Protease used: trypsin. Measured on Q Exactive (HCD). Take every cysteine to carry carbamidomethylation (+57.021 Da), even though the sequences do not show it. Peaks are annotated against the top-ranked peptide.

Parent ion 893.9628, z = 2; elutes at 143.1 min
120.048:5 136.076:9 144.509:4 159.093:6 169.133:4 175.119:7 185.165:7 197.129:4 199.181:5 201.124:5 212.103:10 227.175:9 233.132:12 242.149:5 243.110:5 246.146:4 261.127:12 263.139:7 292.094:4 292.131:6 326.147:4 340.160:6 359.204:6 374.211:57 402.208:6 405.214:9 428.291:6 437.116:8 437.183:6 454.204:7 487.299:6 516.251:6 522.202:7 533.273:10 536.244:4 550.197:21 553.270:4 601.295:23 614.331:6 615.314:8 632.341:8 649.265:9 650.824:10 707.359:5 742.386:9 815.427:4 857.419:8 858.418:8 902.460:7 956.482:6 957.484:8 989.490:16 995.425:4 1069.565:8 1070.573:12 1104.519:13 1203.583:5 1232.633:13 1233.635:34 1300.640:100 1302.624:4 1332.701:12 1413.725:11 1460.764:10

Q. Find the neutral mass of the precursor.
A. By the relation M = (m/z − 1.00728) × 2, M is 1785.911 Da.

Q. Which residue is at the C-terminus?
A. Arginine (R).

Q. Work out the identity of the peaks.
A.
175.12	y1
601.30	y5
815.43	y7
902.46	y8
989.49	y9
1104.52	y10
1203.58	y11
1300.64	y12
650.82	y12²⁺
1413.73	y13
707.36	y13²⁺
227.18	b2
374.21	b3
487.30	b4
199.18	a2
169.13	internal-PV-CO
197.13	internal-PV
233.13	internal-LM[Oxidation]-CO
261.13	internal-LM[Oxidation]

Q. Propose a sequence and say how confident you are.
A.
1. ILM[Oxidation]LPVDSSTLPEAER (0.99)
Further peaks fit a co-eluting peptide: NPNQVYLVDYGLAYR/2 at m/z 892.95, with b2 212.10, b3 326.15, b4 454.20, b5 553.27, y6 742.39, y7 857.42, y8 956.48, y9 1069.57, y10 1232.63